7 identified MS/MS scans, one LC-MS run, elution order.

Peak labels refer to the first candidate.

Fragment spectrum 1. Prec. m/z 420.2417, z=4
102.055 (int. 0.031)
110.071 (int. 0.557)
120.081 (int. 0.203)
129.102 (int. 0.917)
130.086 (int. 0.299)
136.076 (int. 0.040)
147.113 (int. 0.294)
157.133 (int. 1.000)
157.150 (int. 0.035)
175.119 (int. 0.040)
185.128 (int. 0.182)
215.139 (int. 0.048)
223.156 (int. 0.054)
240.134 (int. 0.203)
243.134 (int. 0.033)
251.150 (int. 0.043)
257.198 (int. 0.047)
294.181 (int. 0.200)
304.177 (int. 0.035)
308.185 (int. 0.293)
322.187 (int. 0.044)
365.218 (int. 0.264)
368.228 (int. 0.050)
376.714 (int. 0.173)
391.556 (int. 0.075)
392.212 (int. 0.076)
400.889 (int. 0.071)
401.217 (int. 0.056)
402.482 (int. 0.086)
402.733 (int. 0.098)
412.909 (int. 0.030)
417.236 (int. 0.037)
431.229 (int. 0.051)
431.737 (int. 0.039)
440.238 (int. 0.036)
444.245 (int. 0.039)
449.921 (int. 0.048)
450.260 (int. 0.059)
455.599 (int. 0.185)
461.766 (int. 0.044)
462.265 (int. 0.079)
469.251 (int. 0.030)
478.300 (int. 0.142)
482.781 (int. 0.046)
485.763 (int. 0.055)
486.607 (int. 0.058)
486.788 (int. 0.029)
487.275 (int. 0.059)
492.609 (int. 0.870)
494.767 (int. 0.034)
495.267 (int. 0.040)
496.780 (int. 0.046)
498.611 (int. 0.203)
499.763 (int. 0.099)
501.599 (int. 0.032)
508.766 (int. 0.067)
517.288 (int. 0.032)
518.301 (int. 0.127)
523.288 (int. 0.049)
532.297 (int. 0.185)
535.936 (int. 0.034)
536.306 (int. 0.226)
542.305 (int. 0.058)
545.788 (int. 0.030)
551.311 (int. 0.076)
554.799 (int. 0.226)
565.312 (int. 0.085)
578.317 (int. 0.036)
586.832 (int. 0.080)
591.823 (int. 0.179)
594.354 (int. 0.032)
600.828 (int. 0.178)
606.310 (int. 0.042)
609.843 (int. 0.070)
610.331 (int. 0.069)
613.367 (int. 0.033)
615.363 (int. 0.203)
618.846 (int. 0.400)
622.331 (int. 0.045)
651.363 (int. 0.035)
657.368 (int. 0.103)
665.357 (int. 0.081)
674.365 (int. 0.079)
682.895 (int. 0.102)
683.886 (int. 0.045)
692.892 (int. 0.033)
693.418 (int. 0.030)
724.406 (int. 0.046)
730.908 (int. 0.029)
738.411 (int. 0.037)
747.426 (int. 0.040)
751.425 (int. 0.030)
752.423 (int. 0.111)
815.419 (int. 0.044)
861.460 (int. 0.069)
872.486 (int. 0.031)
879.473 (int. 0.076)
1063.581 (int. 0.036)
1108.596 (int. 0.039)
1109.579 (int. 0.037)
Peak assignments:
m/z 102.055: immonium E
m/z 110.071: immonium H
m/z 120.081: immonium F
m/z 129.102: y1-H2O
m/z 130.086: y1-NH3
m/z 147.113: y1
m/z 157.133: a2
m/z 185.128: b2
m/z 215.139: int(IE-CO)
m/z 223.156: int(IH-CO)
m/z 243.134: int(IE)
m/z 251.150: int(IH)
m/z 257.198: int(KK)
m/z 294.181: y2
m/z 308.185: y5++
m/z 322.187: int(HIA)
m/z 365.218: y3
m/z 376.714: y6++
m/z 400.889: b11+++
m/z 402.482: y14++++
m/z 402.733: y14++++ 13C
m/z 455.599: y12+++
m/z 461.766: y8++
m/z 462.265: b13+++
m/z 478.300: y4
m/z 498.611: y13+++
m/z 517.288: y9-H2O++
m/z 523.288: b10-H2O++
m/z 532.297: b10++
m/z 536.306: y14+++
m/z 545.788: y10-H2O++
m/z 554.799: y10++
m/z 591.823: b11-H2O++
m/z 600.828: b11++
m/z 609.843: y11-H2O++
m/z 610.331: y11-NH3++
m/z 615.363: y5
m/z 618.846: y11++
m/z 657.368: b12++
m/z 682.895: y12++
m/z 683.886: b13-H2O++
m/z 692.892: b13++
m/z 738.411: b7-H2O
m/z 752.423: y6
m/z 1063.581: b10
m/z 1108.596: y10
Suggested sequence: AIEKKGEGIHHIAFK (99%)
Molecular formula: C77H124N22O20
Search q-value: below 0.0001
Protein match: Methylmalonyl-CoA epimerase (Amuc_0200, B2UM95)

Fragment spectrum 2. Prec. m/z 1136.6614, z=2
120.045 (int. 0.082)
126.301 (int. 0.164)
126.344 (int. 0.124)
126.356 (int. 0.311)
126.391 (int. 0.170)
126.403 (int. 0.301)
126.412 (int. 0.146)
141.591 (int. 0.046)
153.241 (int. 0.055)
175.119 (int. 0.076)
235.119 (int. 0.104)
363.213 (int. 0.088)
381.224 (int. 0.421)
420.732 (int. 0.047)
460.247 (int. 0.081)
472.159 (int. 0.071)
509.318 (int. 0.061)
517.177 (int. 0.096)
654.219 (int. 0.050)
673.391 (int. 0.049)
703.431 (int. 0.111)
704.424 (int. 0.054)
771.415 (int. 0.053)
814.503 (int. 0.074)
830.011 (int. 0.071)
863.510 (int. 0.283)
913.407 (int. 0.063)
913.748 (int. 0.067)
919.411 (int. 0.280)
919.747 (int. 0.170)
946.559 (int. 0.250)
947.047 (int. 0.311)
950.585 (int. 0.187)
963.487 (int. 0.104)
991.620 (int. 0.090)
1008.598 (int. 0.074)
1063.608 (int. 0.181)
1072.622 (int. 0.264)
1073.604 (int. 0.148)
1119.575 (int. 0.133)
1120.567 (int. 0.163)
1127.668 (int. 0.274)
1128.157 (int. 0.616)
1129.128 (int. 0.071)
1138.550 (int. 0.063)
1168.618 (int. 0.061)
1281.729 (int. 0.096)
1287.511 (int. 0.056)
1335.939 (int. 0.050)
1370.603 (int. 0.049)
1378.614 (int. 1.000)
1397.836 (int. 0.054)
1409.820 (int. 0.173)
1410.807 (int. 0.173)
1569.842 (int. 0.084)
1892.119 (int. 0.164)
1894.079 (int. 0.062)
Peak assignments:
m/z 381.224: y3
m/z 509.318: y4
m/z 771.415: b6
m/z 863.510: y8
m/z 946.559: b17++
m/z 950.585: y17++
m/z 991.620: y9
m/z 1063.608: b19++
m/z 1072.622: y19++
m/z 1127.668: parent-H2O++
m/z 1128.157: parent-NH3++
m/z 1168.618: b10
m/z 1281.729: b11
m/z 1409.820: b12
m/z 1892.119: b17
Suggested sequence: KEDIERGQVIIKPGTVKPHK (90%)
Molecular formula: C101H174N30O29
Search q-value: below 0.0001
Protein match: Elongation factor Tu (tuf, B2UQY9)

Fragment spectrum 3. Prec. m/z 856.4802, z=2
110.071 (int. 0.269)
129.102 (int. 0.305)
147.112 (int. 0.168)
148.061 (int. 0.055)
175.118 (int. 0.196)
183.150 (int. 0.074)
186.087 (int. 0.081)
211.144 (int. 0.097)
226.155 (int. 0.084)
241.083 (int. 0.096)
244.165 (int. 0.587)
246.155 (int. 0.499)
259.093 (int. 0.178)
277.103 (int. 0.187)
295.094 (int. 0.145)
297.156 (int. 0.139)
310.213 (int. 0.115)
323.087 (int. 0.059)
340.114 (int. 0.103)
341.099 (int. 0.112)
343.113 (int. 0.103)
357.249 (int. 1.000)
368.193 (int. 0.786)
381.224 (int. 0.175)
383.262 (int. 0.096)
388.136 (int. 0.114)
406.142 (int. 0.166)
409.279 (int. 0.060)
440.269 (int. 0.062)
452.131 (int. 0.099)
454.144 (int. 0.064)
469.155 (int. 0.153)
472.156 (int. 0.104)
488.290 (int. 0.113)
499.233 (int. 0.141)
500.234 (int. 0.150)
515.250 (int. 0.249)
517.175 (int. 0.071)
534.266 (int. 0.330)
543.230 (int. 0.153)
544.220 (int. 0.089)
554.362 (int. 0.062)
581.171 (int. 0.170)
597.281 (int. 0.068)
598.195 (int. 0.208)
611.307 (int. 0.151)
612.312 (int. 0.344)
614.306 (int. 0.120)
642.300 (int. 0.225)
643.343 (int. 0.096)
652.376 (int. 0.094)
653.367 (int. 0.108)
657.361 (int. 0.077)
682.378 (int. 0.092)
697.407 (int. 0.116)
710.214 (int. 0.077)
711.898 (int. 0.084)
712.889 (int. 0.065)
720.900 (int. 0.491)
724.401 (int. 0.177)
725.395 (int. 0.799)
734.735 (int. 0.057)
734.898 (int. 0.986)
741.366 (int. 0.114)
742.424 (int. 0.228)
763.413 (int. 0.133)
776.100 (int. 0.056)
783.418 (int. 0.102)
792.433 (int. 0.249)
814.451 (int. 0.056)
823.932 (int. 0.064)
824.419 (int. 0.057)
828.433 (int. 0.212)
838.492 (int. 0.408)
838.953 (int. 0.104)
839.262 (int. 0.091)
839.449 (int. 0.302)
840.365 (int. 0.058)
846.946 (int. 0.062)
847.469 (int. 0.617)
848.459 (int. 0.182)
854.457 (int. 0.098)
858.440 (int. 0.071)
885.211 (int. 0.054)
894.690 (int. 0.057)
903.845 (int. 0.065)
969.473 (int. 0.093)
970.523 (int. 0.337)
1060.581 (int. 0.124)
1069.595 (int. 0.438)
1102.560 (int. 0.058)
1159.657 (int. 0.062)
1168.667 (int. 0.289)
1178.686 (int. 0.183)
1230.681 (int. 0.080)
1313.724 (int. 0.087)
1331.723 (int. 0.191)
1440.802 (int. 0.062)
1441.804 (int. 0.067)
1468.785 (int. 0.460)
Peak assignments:
m/z 110.071: immonium H
m/z 129.102: y1-H2O
m/z 147.112: y1
m/z 226.155: y2-H2O
m/z 244.165: y2
m/z 381.224: y3
m/z 534.266: b4
m/z 652.376: y6
m/z 657.361: b12-H2O++
m/z 734.898: b13++
m/z 763.413: y7-H2O
m/z 783.418: b14++
m/z 814.451: b7-H2O
m/z 847.469: parent-H2O++
m/z 1060.581: b9
m/z 1178.686: y11
m/z 1230.681: b11
m/z 1313.724: b12-H2O
m/z 1331.723: b12
m/z 1440.802: a13
m/z 1441.804: a13 13C
m/z 1468.785: b13
Suggested sequence: YRVDGKLVEVATHPK (99%)
Molecular formula: C77H126N22O22
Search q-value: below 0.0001
Protein match: Type II secretion system protein E (Amuc_1586, B2ULL9)

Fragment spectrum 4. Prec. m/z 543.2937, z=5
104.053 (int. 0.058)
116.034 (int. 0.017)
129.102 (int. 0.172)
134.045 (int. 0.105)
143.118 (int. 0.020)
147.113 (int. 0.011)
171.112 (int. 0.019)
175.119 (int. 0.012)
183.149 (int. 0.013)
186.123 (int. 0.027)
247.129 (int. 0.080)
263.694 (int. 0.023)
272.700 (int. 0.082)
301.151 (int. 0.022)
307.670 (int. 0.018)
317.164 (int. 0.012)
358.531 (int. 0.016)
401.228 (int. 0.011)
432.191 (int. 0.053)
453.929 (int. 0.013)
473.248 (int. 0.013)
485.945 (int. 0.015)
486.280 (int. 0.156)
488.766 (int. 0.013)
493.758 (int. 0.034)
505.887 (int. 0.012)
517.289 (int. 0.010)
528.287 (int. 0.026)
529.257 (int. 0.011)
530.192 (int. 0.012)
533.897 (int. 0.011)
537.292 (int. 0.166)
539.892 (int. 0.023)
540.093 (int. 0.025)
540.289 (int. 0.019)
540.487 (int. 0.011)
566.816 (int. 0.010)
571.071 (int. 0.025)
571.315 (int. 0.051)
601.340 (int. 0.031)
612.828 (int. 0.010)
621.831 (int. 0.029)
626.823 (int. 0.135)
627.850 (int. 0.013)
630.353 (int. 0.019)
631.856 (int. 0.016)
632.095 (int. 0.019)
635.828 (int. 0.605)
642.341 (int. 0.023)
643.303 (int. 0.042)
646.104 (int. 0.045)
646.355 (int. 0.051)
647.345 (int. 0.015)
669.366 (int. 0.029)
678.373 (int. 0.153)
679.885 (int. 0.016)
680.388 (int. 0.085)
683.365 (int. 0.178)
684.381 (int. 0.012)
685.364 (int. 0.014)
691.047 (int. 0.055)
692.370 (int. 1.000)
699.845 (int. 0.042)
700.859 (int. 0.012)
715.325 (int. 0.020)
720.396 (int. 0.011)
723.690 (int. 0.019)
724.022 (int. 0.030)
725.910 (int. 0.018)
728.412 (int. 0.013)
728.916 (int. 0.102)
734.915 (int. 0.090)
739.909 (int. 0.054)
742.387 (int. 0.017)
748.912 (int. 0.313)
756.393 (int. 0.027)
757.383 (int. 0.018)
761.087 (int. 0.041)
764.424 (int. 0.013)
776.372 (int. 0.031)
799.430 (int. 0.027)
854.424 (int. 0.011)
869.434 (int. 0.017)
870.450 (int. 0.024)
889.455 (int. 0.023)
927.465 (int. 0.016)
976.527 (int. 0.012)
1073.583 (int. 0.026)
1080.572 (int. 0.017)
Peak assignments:
m/z 104.053: immonium M
m/z 129.102: y1-H2O
m/z 147.113: y1
m/z 272.700: y4++
m/z 317.164: b3
m/z 358.531: y9+++
m/z 401.228: y10+++
m/z 432.191: b4
m/z 488.766: y8++
m/z 528.287: y9-H2O++
m/z 537.292: y9++
m/z 539.892: parent-NH3^5
m/z 540.093: parent-NH3^5 13C
m/z 540.289: parent-NH3^5 13C2
m/z 540.487: parent-NH3^5 13C3
m/z 601.340: y10++
m/z 643.303: b12++
m/z 691.047: y18+++
m/z 699.845: b13++
m/z 723.690: b20+++
m/z 724.022: b20+++ 13C
m/z 756.393: b14++
m/z 761.087: y20+++
m/z 799.430: y21+++
m/z 976.527: y8
m/z 1073.583: y9
Suggested sequence: MGKDPITCRPADLIKPGMEDLRKK (90%)
Molecular formula: C116H202N34O34S3
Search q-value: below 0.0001
Protein match: Methylmalonyl-CoA carboxytransferase (Amuc_2034, B2UP73)

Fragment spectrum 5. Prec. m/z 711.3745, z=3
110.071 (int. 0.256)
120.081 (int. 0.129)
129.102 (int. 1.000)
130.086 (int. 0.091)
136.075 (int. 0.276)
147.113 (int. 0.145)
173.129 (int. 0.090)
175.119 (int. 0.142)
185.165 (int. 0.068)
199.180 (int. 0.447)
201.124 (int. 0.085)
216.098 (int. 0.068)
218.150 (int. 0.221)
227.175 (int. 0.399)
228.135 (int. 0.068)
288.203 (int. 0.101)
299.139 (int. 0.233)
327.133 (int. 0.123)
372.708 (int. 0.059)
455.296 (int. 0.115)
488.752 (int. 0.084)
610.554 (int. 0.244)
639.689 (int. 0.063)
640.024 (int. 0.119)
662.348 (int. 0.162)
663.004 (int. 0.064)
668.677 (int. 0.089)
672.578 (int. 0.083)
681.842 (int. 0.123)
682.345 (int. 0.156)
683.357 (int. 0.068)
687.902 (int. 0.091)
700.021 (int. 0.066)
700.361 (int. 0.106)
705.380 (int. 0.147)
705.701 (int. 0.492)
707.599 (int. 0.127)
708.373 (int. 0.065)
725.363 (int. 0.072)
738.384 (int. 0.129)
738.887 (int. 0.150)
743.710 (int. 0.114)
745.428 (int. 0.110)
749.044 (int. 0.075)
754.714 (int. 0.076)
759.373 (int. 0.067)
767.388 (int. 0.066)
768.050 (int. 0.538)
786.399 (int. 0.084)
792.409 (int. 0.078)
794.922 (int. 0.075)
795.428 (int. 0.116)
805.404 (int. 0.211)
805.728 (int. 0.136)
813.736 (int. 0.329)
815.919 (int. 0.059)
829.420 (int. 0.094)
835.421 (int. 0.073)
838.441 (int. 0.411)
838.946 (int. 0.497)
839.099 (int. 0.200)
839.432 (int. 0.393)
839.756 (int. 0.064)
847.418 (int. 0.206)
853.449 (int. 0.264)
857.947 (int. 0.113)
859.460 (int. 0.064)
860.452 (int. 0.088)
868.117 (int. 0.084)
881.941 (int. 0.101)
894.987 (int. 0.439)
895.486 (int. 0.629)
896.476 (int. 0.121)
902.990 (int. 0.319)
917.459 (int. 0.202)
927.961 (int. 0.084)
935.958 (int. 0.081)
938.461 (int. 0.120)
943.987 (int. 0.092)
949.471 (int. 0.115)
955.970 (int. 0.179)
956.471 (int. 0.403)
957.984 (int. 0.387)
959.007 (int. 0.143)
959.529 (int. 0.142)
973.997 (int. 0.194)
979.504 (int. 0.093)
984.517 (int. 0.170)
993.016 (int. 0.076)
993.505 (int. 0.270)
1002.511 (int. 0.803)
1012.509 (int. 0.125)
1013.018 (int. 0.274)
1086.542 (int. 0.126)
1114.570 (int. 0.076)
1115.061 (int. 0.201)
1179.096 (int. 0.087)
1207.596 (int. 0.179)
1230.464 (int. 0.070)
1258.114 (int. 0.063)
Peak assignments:
m/z 129.102: y1-H2O
m/z 130.086: y1-NH3
m/z 147.113: y1
m/z 201.124: y2-NH3
m/z 218.150: y2
m/z 488.752: y8++
m/z 668.677: y17+++
m/z 705.380: parent-H2O+++
m/z 705.701: parent-NH3+++
m/z 857.947: b14++
m/z 881.941: y14++
m/z 917.459: y15++
m/z 949.471: b16-NH3++
m/z 957.984: b16++
m/z 973.997: y16++
m/z 993.505: b17++
m/z 1002.511: y17++
Suggested sequence: KGLAALREMWTWRDAEAK (90%)
Molecular formula: C95H150N28O26S
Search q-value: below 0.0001
Protein match: 3'-5' exonuclease (Amuc_0573, B2UPD3)

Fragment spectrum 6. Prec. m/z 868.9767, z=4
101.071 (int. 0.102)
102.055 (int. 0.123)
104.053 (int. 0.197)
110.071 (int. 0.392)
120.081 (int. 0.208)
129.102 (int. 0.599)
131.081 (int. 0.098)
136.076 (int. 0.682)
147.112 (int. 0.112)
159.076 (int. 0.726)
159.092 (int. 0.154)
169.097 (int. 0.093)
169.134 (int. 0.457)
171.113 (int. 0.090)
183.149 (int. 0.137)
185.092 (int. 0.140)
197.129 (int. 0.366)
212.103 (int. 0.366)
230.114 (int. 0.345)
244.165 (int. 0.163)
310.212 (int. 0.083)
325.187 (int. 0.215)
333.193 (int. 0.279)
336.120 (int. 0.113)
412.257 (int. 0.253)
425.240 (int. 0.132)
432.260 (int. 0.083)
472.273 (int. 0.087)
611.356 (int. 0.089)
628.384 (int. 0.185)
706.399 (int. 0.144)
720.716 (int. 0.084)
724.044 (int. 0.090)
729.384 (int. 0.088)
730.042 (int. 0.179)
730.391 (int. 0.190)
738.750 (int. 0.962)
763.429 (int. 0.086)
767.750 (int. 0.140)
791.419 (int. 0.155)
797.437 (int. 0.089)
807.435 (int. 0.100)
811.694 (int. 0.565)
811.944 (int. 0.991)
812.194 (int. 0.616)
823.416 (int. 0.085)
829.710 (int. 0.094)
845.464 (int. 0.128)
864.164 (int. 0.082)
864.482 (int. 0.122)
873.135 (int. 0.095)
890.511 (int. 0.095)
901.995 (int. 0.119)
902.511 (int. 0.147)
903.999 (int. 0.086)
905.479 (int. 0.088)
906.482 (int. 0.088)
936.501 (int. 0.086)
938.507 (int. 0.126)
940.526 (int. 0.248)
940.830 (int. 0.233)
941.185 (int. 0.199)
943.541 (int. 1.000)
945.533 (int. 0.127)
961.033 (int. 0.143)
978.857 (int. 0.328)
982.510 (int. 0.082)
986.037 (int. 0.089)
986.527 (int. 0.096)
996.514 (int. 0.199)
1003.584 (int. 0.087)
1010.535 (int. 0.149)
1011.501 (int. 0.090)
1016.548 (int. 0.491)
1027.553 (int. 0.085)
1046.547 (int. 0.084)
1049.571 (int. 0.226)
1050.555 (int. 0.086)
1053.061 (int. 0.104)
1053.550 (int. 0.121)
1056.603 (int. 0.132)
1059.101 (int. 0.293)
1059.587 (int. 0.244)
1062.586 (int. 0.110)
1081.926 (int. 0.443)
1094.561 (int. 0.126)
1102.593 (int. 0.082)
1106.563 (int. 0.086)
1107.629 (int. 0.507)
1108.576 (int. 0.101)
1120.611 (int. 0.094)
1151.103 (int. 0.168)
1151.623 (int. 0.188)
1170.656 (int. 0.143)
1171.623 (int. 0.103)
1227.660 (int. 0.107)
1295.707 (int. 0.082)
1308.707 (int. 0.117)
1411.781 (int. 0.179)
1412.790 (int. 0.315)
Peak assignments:
m/z 101.071: immonium Q
m/z 102.055: immonium E
m/z 110.071: immonium H
m/z 120.081: immonium F
m/z 129.102: y1-H2O
m/z 131.081: a2
m/z 147.112: y1
m/z 159.076: b2
m/z 159.092: immonium W
m/z 212.103: b3-H2O
m/z 230.114: b3
m/z 310.212: int(PVL)
m/z 325.187: int(GAPV)
m/z 333.193: y2
m/z 425.240: int(PVLD)
m/z 432.260: y3
m/z 472.273: y8++
m/z 611.356: y5-NH3
m/z 628.384: y5
m/z 811.694: y29++++
m/z 811.944: y29++++ 13C
m/z 812.194: y29++++ 13C2
m/z 864.482: parent-H2O++++
m/z 906.482: y15++
m/z 940.526: y25+++
m/z 943.541: y8
m/z 978.857: y26+++
m/z 1016.548: y27+++
m/z 1049.571: y28+++
m/z 1062.586: y18++
m/z 1081.926: y29+++
m/z 1170.656: y20++
m/z 1295.707: y22++
Suggested sequence: TGAPVLDAGTHLTDALKLFEQTHLPAFPVVWK (90%)
Molecular formula: C163H250N40O44
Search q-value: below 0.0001
Protein match: Chloride channel core (Amuc_0367, B2UN00)

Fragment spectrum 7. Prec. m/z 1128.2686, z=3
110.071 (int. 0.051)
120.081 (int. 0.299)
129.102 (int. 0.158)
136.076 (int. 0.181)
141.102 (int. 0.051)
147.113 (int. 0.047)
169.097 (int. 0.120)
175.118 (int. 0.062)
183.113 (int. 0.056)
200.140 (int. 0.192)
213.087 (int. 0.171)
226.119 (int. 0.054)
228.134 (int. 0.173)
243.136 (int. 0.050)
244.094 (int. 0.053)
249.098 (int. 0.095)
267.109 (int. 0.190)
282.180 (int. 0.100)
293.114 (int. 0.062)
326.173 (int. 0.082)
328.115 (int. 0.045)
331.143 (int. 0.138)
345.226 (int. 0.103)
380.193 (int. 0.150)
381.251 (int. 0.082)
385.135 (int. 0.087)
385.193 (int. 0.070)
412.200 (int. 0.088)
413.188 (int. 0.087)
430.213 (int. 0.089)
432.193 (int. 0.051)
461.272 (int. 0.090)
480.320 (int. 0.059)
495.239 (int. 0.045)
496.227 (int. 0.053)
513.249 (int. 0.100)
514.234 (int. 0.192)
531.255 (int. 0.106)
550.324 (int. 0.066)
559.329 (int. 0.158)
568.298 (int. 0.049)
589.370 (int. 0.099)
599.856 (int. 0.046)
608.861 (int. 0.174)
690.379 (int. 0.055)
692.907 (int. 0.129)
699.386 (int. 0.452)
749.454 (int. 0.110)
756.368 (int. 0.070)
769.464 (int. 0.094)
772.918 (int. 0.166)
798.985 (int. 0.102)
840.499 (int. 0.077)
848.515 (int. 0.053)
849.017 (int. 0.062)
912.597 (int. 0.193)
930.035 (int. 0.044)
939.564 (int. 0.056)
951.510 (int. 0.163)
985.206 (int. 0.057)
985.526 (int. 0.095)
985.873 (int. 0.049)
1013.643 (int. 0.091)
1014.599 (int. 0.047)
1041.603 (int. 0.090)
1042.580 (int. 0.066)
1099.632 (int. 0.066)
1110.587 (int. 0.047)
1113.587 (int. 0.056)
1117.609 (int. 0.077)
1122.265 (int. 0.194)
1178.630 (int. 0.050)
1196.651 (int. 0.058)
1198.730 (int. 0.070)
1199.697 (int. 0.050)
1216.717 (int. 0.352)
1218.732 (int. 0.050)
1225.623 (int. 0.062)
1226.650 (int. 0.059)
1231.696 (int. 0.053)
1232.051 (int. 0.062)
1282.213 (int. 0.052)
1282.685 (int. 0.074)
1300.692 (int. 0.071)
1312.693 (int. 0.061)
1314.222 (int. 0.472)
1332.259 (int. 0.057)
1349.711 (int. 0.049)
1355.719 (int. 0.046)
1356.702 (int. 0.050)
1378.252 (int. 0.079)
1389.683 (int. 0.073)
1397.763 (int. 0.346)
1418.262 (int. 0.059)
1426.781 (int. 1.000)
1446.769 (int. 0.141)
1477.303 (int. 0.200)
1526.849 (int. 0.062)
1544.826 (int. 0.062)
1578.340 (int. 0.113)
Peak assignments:
m/z 120.081: immonium F
m/z 141.102: int(AP-CO)
m/z 169.097: int(AP)
m/z 175.118: y1
m/z 200.140: a2
m/z 226.119: int(PGA)
m/z 228.134: b2
m/z 282.180: int(APL)
m/z 331.143: b3
m/z 345.226: y3
m/z 380.193: int(PGAPG)
m/z 381.251: int(VAPL)
m/z 412.200: b4-H2O
m/z 413.188: b4-NH3
m/z 430.213: b4
m/z 461.272: y9-H2O++
m/z 513.249: b5-H2O
m/z 514.234: b5-NH3
m/z 531.255: b5
m/z 559.329: y5
m/z 756.368: b8
m/z 769.464: y7
m/z 840.499: y8
m/z 939.564: y9
m/z 1041.603: y18++
m/z 1122.265: parent-H2O+++
m/z 1178.630: y11-H2O
m/z 1196.651: y11
m/z 1314.222: y23++
m/z 1349.711: y24++
m/z 1378.252: y25++
m/z 1418.262: y26-NH3++
m/z 1426.781: y26++
m/z 1477.303: y27++
m/z 1526.849: y28++
m/z 1578.340: y29++
Suggested sequence: QVCVTPGAPGFEDKIRDFIIQEVAPLVDAVR (99%)
Molecular formula: C152H244N40O45S
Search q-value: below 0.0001
Protein match: Peptidase M42 family protein (Amuc_0867, B2UQG5)

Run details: The sample was obtained from Akkermansia muciniphila ATCC BAA-835. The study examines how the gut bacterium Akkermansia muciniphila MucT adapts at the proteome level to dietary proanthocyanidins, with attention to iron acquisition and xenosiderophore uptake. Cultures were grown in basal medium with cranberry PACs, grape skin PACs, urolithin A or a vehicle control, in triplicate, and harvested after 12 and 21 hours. Sample conditions: strain: MucT (ATCC BAA-835); material: cells; medium: basal medium; treatment: vehicle control; time: 21 h. The peptides result from digestion with trypsin. Fragmentation was carried out by HCD, with Orbitrap Exploris 480 as the instrument.